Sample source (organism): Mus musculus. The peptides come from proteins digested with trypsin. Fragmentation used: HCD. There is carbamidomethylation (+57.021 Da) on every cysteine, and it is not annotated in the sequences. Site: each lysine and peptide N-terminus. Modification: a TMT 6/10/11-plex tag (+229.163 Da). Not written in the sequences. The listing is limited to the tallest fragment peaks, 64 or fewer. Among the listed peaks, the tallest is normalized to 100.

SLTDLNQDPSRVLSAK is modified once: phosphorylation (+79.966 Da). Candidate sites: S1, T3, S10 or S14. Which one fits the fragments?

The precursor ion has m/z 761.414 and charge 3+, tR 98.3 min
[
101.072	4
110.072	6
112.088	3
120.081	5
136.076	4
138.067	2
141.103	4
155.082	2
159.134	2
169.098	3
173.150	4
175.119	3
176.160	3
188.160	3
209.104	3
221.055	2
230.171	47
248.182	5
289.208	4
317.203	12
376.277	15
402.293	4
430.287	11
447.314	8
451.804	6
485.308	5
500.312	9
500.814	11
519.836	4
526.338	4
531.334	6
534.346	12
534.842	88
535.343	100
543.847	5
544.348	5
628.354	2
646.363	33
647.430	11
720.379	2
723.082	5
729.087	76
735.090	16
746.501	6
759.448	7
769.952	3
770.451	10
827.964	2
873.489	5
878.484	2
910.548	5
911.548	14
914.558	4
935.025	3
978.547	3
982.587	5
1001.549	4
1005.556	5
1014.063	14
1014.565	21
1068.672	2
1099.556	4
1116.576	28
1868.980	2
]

The ions y3 at 534.346, y4 at 647.430 and y5 at 746.501 fit S10 and not S14. Agreement with b4 at 646.363, b5 at 759.448 and b8 at 1116.576 is found for S10 but not for T3. b1 at 317.203, b4 at 646.363 and b8 at 1116.576 will fit S10 but will not fit S1. Position of the modification: S10. Written out: SLTDLNQDPS(+79.97)RVLSAK.

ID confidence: very strong
Annotated peaks: 101.07 [imm. Q]; 112.09 [imm. R-NH3]; 230.17 [whole tag]; 289.21 [a1]; 317.20 [b1]; 376.28 [y1]; 402.29 [a2]; 430.29 [b2]; 447.31 [y2]; 451.80 [y6++]; 531.33 [b3]; 534.35 [y3]; 534.84 [y8-H3PO4++]; 535.34 [y8-H3PO4++ iso1]; 628.35 [b4-H2O]; 646.36 [b4]; 647.43 [y4]; 746.50 [y5]; 759.45 [b5]; 769.95 [y12-H3PO4++]; 873.49 [b6]; 1001.55 [b7]; 1068.67 [y8-H3PO4]; 1099.56 [b8-NH3]; 1116.58 [b8]